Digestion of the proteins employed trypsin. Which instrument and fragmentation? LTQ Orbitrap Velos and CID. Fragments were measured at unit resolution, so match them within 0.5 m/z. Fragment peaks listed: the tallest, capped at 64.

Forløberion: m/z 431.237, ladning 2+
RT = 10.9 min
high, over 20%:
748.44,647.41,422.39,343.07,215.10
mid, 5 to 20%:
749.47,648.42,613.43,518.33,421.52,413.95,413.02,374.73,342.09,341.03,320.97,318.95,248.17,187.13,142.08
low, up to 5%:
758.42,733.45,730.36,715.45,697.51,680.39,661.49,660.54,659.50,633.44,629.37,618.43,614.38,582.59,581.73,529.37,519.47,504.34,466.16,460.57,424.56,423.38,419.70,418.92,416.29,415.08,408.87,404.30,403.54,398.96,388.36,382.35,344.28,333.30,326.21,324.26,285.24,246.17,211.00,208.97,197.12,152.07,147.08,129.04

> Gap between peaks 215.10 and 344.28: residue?
The distance between the peaks is 129.18, which fits the residue mass of glutamate (E), 129.04.

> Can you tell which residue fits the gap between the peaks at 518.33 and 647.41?
The observed gap, 129.08, agrees with the residue mass of glutamate (E), 129.04.

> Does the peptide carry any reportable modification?
Negative.

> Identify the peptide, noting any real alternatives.
ITENASVK, secure, 99%

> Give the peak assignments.
y3 at 333.30, y4 at 404.30, y5 at 518.33, y6 at 647.41, y7 at 748.44, y7++ at 374.73, b2 at 215.10, b3 at 344.28, b7 at 715.45, y7-H2O at 730.36, b3-H2O at 326.21, a2 at 187.13, parent-H2O++ at 422.39, y5 M+1 at 519.47, y6 M+1 at 648.42, y7 M+1 at 749.47

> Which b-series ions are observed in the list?
b2, b3 and b7.